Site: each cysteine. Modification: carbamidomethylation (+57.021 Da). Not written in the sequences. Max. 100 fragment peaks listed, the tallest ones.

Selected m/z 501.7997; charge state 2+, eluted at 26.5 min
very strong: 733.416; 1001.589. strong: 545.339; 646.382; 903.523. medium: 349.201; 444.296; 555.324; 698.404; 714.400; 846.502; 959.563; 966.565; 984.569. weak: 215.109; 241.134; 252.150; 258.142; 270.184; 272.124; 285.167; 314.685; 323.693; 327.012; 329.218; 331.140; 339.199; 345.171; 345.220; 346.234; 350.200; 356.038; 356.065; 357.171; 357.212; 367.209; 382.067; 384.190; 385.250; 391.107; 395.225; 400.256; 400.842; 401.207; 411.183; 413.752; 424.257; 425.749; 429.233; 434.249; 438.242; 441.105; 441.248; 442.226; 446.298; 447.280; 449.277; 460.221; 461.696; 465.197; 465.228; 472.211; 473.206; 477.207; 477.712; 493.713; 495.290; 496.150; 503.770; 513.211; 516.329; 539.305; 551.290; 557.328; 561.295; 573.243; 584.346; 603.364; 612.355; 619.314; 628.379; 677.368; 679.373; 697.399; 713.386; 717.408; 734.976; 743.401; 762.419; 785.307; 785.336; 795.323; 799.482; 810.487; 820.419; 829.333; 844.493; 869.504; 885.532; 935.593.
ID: VGLSTTVAVR (confident)
Modified residues: none; Chemical formula: C43H79N13O14; Calculated mass: 1001.5869 Da; Mass error: -2.1 ppm; Matched intensity: 40%; Protein match: Vitamin B12 receptor (CCNA_01826, A0A0H3C7I0); Position in protein: 573-582; Protein's organism: Caulobacter vibrioides; Cleavage: one end was not made by the enzyme
Peak identities: 345.220 y3, 444.296 y4, 545.339 y5, 646.382 y6, 323.693 y6(2+), 733.416 y7, 367.209 y7(2+), 846.502 y8, 903.523 y9, 270.184 b3, 357.212 b4, 628.379 y6-H2O, 885.532 y9-H2O, 339.199 b4-H2O, 810.487 b9-H2O, 329.218 a4, 258.142 int GLS

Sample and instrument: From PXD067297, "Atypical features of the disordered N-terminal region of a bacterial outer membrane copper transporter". The sample was sourced from Caulobacter vibrioides NA1000. Sample details: strain: NA1000; medium: PYE. The proteins were cleaved with trypsin. Acquisition was done on timsTOF Pro.